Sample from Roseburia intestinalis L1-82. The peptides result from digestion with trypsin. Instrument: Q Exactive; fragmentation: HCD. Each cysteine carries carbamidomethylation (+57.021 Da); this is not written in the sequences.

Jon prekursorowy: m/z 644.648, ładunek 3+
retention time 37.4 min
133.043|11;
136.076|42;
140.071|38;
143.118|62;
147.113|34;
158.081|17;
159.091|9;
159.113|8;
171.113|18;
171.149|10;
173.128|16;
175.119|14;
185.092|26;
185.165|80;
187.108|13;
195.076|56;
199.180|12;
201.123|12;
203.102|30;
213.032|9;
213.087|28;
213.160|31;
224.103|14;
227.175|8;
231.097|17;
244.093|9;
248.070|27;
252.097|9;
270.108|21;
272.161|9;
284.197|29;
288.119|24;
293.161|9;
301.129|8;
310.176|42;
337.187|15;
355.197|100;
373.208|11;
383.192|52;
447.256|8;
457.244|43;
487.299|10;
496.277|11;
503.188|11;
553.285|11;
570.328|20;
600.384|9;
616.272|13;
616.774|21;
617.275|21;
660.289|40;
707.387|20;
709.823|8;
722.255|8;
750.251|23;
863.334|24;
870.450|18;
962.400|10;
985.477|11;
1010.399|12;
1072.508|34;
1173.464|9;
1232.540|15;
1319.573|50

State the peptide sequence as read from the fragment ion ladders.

Precursor m/z 644.648, charge 3+, neutral mass 1930.922 Da.

y series read C-terminus first; origin at water plus a proton (19.018):
y1 147.113: +128.095 = K
y2 310.176: +163.063 = Y
y3 457.244: +147.068 = F
y4 570.328: +113.084 = L/I
y5 707.387: +137.059 = H
y6 870.450: +163.063 = Y
y7 985.477: +115.027 = D
y8 1072.508: +87.031 = S
y9 1232.540: +160.032 = C(+57.02)
y10 1319.573: +87.033 = S
MH+ exceeds the last y ion by 612.36, corresponding to an unassigned stretch

From a start of one proton (1.007), the b ions read from the N-terminal end:
b2 231.097: +230.090 = a gap, perhaps E + T, or M + V
b3 288.119: +57.022 = G

b 288.119 plus y 1319.573 differs from the neutral mass plus two protons by 325.24 = an unassigned stretch

Combined: <230.090>G<325.24>SCSDYHLFYK. These steps give only the mass of each gap. Each L may be isoleucine.

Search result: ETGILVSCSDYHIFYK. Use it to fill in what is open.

Gap 230.090 -> ET (230.090)
Gap 325.24 -> ILV (325.237)
Whole peptide: calculated 1930.914 Da, measured 1930.922.

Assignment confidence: secure
Peaks accounted for: 133.043 immonium C(cam); 136.076 immonium Y; 143.118 int(GI-CO); 147.113 y1; 159.113 int(VS-CO); 171.113 int(GI); 185.165 int(LV-CO); 187.108 int(VS); 199.180 int(IL-CO); 203.102 a2; 213.087 b2-H2O; 213.160 int(LV); 227.175 int(IL); 231.097 b2; 248.070 int(SC); 270.108 b3-H2O; 272.161 int(TGI); 284.197 int(GIL); 288.119 b3; 301.129 int(YH); 310.176 y2; 383.192 b4-H2O; 457.244 y3; 496.277 b5-H2O; 503.188 int(SDYH); 570.328 y4; 616.774 y9++; 617.275 y9++ isotope; 660.289 y10++; 707.387 y5; 709.823 y11++; 870.450 y6; 985.477 y7; 1072.508 y8; 1232.540 y9; 1319.573 y10